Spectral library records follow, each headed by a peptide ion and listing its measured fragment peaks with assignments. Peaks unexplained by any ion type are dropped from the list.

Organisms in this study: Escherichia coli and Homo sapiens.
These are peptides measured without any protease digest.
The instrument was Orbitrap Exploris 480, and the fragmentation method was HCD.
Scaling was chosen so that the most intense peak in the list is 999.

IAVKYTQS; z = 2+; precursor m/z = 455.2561
136.076=315 = Y immonium
143.118=71 = int(AV-CO)
157.134=999 = a2
171.113=83 = int(AV)
185.129=875 = b2
216.098=134 = y2-H2O
217.082=153 = y2-NH3
228.170=216 = int(VK)
230.115=88 = int(TQ)
234.108=117 = y2
265.117=75 = int(YT)
299.209=111 = int(AVK)
335.158=66 = y3
391.234=157 = int(VKY)
462.271=302 = int(AVKY)
481.191=90 = y4-NH3
492.283=68 = int(VKYT)
521.272=89 = int(KYTQ)
575.356=91 = b5
608.305=69 = y5-H2O
609.289=137 = y5-NH3
626.312=290 = y5
658.398=87 = b6-H2O
676.409=145 = b6
707.377=106 = y6-H2O
708.358=284 = y6-NH3
725.383=625 = y6
778.413=126 = y7-H2O
779.395=350 = y7-NH3
796.419=664 = y7
Est. probability: 99%

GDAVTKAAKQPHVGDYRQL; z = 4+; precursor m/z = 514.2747
110.071=102 = H immonium
136.076=91 = Y immonium
143.118=322 = int(AV-CO)
145.061=393 = a2
159.077=225 = int(DA-CO)
171.113=247 = int(AV)
173.056=636 = b2
187.072=158 = int(DA)
212.140=74 = int(TK-H2O)
230.150=347 = int(TK)
235.119=130 = int(PH)
244.092=319 = b3
537.629=316 = y14^3
542.781=387 = y9^2
571.314=849 = y15^3
579.326=688 = y4
597.806=141 = y10-H2O^2
598.303=235 = y10-NH3^2
602.832=79 = b12^2
604.336=463 = y16^3
628.015=750 = y17^3
670.857=136 = y11^2
694.357=115 = y5
706.380=360 = y12^2
741.895=894 = y13^2
751.372=999 = y6
805.944=302 = y14^2
850.442=597 = y7
856.475=238 = y15^2
987.498=119 = y8
1084.552=586 = y9
Est. probability: 99%

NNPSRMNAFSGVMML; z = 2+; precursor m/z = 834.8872
120.081=999 = F immonium
212.067=93 = b2-NH3
229.094=170 = b2
263.144=309 = y2
394.183=106 = y3
579.760=211 = b11-H2O^2
588.763=186 = b11^2
885.395=142 = b8
1004.479=107 = a9
1032.475=164 = b9
1119.522=106 = b10
1176.524=302 = b11
1247.600=249 = a12
1275.591=346 = b12
1378.638=113 = a13
1406.637=180 = b13
Est. probability: 99%

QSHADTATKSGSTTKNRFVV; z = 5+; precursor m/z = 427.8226
110.071=511 = H immonium
118.086=329 = y1
120.081=252 = F immonium
336.131=366 = b3-NH3
407.166=220 = b4-NH3
432.258=141 = y7^2
475.598=184 = y13^3
475.936=203 = y13^3+i
482.782=140 = y8^2
499.277=258 = y14^3
522.195=571 = b5-NH3
532.963=132 = y15^3
554.811=226 = y10^2
589.314=155 = y11-H2O^2
598.326=999 = y11^2
623.238=283 = b6-NH3
634.367=706 = y5
662.373=315 = y12^2
694.283=140 = b7-NH3
712.903=138 = y13^2
762.460=310 = y6
863.510=129 = y7
Est. probability: 99%

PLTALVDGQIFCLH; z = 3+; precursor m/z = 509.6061
110.071=320 = H immonium
120.081=579 = F immonium
156.077=999 = y1
173.056=101 = int(DG)
173.093=73 = int(TA)
183.149=211 = a2
186.087=141 = int(GQ)
211.144=163 = b2
215.103=96 = int(VD)
233.165=50 = int(IF-CO)
261.159=76 = int(IF)
268.166=60 = int(LTA-H2O)
269.161=216 = y2
286.176=75 = int(LTA)
294.181=127 = b3-H2O
301.113=94 = int(DGQ)
312.191=196 = b3
364.170=94 = int(IFC)
365.219=197 = b4-H2O
372.169=277 = y3
383.229=523 = b4
468.320=225 = a5
478.307=98 = b5-H2O
496.313=579 = b5
519.238=686 = y4
595.381=184 = b6
632.323=354 = y5
710.409=102 = b7
817.409=58 = y7
877.470=73 = b9-H2O
895.492=70 = b9
932.424=92 = y8
Est. probability: 99%

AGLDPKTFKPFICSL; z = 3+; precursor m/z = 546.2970
120.081=446 = F immonium
129.066=240 = b2
132.102=999 = y1
201.123=218 = y2-H2O
219.134=790 = y2
242.150=299 = b3
286.141=216 = int(GLD)
304.132=82 = y3-H2O
357.177=581 = b4
461.218=138 = int(PFIC)
474.272=91 = int(PKTF)
582.318=77 = b6
602.367=214 = int(PKTFK)
640.860=184 = y11^2
679.352=167 = y6
683.370=98 = b7
709.876=93 = b13^2
753.395=108 = b14^2
783.417=112 = y14^2
830.444=224 = b8
958.533=132 = b9
1055.564=190 = y9
Est. probability: 99%